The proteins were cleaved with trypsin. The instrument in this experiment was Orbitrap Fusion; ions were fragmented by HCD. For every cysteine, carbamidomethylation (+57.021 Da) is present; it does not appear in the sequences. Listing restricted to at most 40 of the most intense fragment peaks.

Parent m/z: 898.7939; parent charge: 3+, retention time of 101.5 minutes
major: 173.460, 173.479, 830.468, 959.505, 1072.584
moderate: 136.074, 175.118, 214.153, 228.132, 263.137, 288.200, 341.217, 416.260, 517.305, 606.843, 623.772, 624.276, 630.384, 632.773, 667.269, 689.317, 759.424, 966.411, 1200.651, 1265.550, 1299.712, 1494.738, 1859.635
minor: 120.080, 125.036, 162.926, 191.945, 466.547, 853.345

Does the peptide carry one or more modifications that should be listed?
Modified: yes (oxidation on M3).

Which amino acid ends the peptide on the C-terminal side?
Arginine, written R.

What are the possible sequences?
  YNM[+15.9949]EIEGLNTTIVQLEAELTQLR | confident

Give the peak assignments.
136.074 immonium Y, 175.118 y1, 228.132 internal-LN, 288.200 y2, 341.217 internal-IVQ, 416.260 y3, 517.305 y4, 630.384 y5, 667.269 b5, 759.424 y6, 830.468 y7, 853.345 b7, 959.505 y8, 966.411 b8, 1072.584 y9, 1200.651 y10, 1265.550 b11-NH3, 1299.712 y11, 1494.738 b13

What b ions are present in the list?
b5, b7, b8 and b13.